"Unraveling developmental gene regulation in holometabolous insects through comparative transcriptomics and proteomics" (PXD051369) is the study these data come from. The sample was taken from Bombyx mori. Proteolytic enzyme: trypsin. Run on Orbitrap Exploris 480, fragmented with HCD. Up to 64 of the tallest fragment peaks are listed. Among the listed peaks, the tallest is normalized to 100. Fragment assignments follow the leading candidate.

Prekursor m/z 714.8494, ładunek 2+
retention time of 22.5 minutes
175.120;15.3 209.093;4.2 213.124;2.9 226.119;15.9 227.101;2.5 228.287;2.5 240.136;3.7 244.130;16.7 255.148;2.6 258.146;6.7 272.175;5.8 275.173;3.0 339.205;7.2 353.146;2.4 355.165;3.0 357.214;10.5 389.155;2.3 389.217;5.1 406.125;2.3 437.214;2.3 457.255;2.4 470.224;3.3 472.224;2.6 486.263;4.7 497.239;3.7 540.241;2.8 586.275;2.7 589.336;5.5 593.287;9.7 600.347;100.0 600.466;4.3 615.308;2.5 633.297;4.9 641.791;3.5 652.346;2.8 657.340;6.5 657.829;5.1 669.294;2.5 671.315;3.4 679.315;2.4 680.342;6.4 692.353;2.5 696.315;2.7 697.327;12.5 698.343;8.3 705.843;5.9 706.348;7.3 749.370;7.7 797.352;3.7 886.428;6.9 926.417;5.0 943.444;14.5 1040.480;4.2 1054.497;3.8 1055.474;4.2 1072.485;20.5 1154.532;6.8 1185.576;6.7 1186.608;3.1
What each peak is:
| m/z | ion |
|---|---|
| 275.173 | y2 +QK |
| 389.217 | y3 +N |
| 589.336 | y5 +SL |
| 749.370 | y6 +C[Carbamidomethyl] |
| 886.428 | y7 +H |
| 943.444 | y8 +G |
| 472.224 | y8^2 |
| 1072.485 | y9 +E |
| 1185.576 | y10 +I |
| 593.287 | y10^2 |
| 657.340 | y11^2 +K |
| 244.130 | b2 +DK |
| 357.214 | b3 +I |
| 486.263 | b4 +E |
| 680.342 | b6 +GH |
| 1040.480 | b9 +C[Carbamidomethyl]SL |
| 1154.532 | b10 +N |
| 641.791 | b11^2 +Q |
| 258.146 | y2-NH3 |
| 926.417 | y8-NH3 |
| 1054.497 | y9-H2O |
| 1055.474 | y9-NH3 |
| 226.119 | b2-H2O |
| 227.101 | b2-NH3 |
| 339.205 | b3-H2O |
| 633.297 | b11-NH3^2 |
| 652.346 | a6 |
| 705.843 | prec-H2O^2 |
| 706.348 | prec-NH3^2 |
| 437.214 | IEGH internal |
Plausible peptides:
* DKIEGHC[Carbamidomethyl]SLNQK (confident)
Modifications: carbamidomethylation on C7; Elemental formula: C58H97N19O21S; Precursor mass error: +1.1 ppm; Bonds covered: 10 of 11; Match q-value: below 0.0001; Taxon: Bombyx mori; Precursor neutral mass: 1427.684 Da; Order not fixed by the main ion series: S8-L9